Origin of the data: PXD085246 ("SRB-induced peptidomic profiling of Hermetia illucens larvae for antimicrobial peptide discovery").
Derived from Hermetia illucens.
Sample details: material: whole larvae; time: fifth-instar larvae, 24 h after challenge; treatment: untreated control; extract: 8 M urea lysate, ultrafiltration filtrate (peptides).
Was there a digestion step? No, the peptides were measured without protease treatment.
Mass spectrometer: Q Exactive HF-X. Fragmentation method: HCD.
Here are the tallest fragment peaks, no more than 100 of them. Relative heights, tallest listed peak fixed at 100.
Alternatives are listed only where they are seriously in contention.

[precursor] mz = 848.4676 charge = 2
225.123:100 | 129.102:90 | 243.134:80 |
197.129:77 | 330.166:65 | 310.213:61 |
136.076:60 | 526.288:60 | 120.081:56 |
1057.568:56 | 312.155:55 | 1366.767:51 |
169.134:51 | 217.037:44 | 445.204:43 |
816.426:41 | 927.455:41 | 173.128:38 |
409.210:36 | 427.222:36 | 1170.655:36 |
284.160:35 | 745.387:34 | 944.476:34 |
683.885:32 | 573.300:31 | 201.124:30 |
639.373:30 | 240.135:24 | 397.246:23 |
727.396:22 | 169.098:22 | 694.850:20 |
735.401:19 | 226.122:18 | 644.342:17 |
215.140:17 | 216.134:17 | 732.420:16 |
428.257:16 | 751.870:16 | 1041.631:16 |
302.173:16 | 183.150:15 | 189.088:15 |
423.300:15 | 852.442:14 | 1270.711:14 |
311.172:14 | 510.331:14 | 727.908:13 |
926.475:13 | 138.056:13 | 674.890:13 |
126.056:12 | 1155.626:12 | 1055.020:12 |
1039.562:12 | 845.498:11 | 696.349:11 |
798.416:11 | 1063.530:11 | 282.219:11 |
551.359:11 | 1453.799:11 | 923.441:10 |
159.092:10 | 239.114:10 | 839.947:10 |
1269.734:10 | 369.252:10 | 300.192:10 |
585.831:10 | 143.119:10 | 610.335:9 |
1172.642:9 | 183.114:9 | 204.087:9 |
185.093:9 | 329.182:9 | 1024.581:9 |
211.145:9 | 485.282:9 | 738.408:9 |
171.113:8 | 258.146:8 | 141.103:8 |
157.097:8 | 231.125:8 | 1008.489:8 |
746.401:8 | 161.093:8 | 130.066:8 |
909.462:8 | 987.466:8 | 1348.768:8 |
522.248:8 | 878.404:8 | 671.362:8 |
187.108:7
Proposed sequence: (+42.01)-SISPVILQATAKHTST
Reliability: confident
Modified residues: acetylation on the N-terminus
Elemental formula: C74H126N20O25
Theoretical neutral mass: 1694.9203 Da
Intensity explained: 63%
Cleavages seen: 11 of 15
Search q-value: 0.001
From protein: palmitoyl-protein hydrolase (HERILL_LOCUS3643, A0A7R8YPC6)
Protein positions: 2-17
Observed mass: 1694.921 Da
Order not shown by the fragments: S1-I2, H13-T16
Peak assignments:
m/z 157.097: internal SP-28
m/z 169.134: internal PV-28
m/z 173.128: internal IS-28
m/z 183.114: internal IS-18
m/z 185.093: internal SP
m/z 189.088: y2-18
m/z 197.129: internal PV
m/z 201.124: internal IS
m/z 215.140: a2
m/z 225.123: b2-18
m/z 239.114: internal HT
m/z 243.134: b2
m/z 284.160: internal SPV
m/z 302.173: a3
m/z 310.213: internal PVI
m/z 312.155: b3-18
m/z 330.166: b3
m/z 397.246: internal ISPV
m/z 409.210: b4-18
m/z 423.300: internal PVIL
m/z 427.222: b4
m/z 445.204: y4
m/z 526.288: b5
m/z 551.359: internal PVILQ
m/z 573.300: y5
m/z 585.831: y11(2+)
m/z 639.373: b6
m/z 644.342: y6
m/z 674.890: y13-18(2+)
m/z 683.885: y13(2+)
m/z 727.396: y14(2+)
m/z 745.387: y7
m/z 798.416: y8-18
m/z 816.426: y8
m/z 839.947: prec-17(2+)
m/z 926.475: y9-18
m/z 927.455: y9-17
m/z 944.476: y9
m/z 1039.562: y10-18
m/z 1057.568: y10
m/z 1170.655: y11
m/z 1269.734: y12
m/z 1348.768: y13-18
m/z 1366.767: y13
m/z 1453.799: y14